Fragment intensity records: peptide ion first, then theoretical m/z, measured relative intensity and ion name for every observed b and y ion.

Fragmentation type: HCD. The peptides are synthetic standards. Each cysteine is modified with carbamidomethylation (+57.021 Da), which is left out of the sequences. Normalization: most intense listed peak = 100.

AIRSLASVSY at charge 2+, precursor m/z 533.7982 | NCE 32
182.081 100 y1
185.128 2 b2
269.113 91 y2
341.230 4 b3
350.211 3 b7++
368.182 2 y3
428.262 2 b4
443.261 7 b9++
541.346 6 b5
612.383 23 b6
699.415 71 b7
798.483 77 b8
882.468 3 y8
885.515 38 b9

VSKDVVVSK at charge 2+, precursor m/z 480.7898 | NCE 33
147.113 54 y1
187.108 30 b2
234.145 75 y2
315.203 7 b3
333.213 35 y3
387.740 61 y7++
430.230 23 b4
432.282 17 y4
529.298 29 b5
531.350 26 y5
628.366 43 b6
646.377 80 y6
727.435 10 b7
774.472 100 y7
814.467 3 b8

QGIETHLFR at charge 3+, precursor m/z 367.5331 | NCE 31
175.119 33 y1
186.087 2 b2
286.669 65 y4++
322.187 57 y2
337.193 26 y5++
401.714 9 y6++
435.271 100 y3
458.256 2 y7++
572.330 32 y4
673.378 17 y5
802.421 14 y6

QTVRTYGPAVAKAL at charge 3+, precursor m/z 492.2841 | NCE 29
132.102 24 y1
203.139 30 y2
230.114 8 b2
251.173 4 y5++
293.669 2 b5++
329.182 3 b3
331.234 30 y3
335.218 100 y7++
363.729 13 y8++
402.271 50 y4
403.711 4 b7++
452.238 4 b8++
485.283 2 b4
487.756 5 b9++
501.340 46 y5
537.291 2 b10++
572.809 8 b11++
573.835 8 y11++
586.331 6 b5
623.369 19 y12++
669.429 20 y7
672.375 6 b13++
673.893 13 y13++
726.451 15 y8
749.394 7 b6
806.416 25 b7
974.505 4 b9
1073.574 2 b10
1144.611 3 b11

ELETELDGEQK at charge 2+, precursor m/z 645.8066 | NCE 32
147.113 27 y1
243.134 49 b2
275.171 27 y2
372.177 14 b3
461.235 97 y4
473.224 8 b4
576.262 85 y5
602.267 7 b5
689.346 100 y6
818.389 83 y7
919.437 98 y8
1048.479 80 y9

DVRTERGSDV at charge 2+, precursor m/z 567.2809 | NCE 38
118.086 4 y1
215.103 7 b2
233.113 8 y2
371.204 5 b3
451.228 41 b8++
460.233 73 y8++
508.741 31 b9++
509.767 100 y9++
533.268 5 y5
601.294 8 b5
662.310 5 y6
763.358 21 y7

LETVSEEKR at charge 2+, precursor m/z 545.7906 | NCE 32
175.119 20 y1
243.134 48 b2
303.214 12 y2
324.669 9 y5++
344.182 17 b3
424.727 31 y7++
489.249 18 y8++
561.299 10 y4
648.331 72 y5
747.400 30 y6
848.447 100 y7
977.490 13 y8

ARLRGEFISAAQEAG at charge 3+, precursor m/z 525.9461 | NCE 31
147.076 18 y2
276.119 2 y3
472.277 2 b8++
515.793 7 b9++
551.312 53 b10++
586.830 90 b11++
650.860 100 b12++
715.381 93 b13++

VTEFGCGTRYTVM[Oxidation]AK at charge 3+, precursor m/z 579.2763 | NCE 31
147.113 12 y1
201.123 32 b2
218.150 10 y2
330.166 3 b3
365.185 9 y3
464.254 3 y4
521.771 8 y9++
565.301 2 y5
586.264 1 b10++
601.786 7 y10++
630.297 45 y11++
703.831 83 y12++
728.365 4 y6
759.839 9 b13++
768.353 100 y13++
818.877 66 y14++
1171.520 4 b10
1259.587 1 y11
1272.568 2 b11

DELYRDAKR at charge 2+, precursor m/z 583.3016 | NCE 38
175.119 100 y1
245.077 53 b2
358.161 19 b3
374.251 42 y3
404.725 6 y6++
461.267 42 y7++
489.278 17 y4
525.788 68 y8++
677.325 10 b5
792.352 30 b6
863.389 8 b7
991.484 26 b8